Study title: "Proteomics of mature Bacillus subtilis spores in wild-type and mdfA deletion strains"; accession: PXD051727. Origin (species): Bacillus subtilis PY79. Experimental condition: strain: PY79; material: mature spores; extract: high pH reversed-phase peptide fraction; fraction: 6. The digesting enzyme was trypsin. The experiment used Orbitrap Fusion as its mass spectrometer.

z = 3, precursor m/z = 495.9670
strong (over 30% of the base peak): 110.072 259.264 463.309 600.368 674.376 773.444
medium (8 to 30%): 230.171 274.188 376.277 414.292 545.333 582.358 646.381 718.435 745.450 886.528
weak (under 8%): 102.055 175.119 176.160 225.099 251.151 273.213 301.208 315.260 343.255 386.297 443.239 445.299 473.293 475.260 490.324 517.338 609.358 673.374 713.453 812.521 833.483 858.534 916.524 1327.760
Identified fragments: y1 +K[+229.1629] (376.277), y2 +S (463.309), y3 +H (600.368), y4 +L (713.453), y5 +V (812.521), b1 +[+229.1629]-A (301.208), b2 +L (414.292), b3 +M (545.333), b4 +E (674.376), b5 +V (773.444), b6 +L (886.528), y2-H2O (445.299), y3-H2O (582.358), a1 (273.213), a2 (386.297), a3 (517.338), a4 (646.381), a5 (745.450), a6 (858.534), internal HS (225.099), internal LH (251.151), immonium E (102.055), immonium H (110.072), whole tag (230.171)
Ranking: {"[+229.1629]-ALMEVLHSK[+229.1629]": "99%"}
Intensity explained: 83% | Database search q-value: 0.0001 | Order taken from the database: none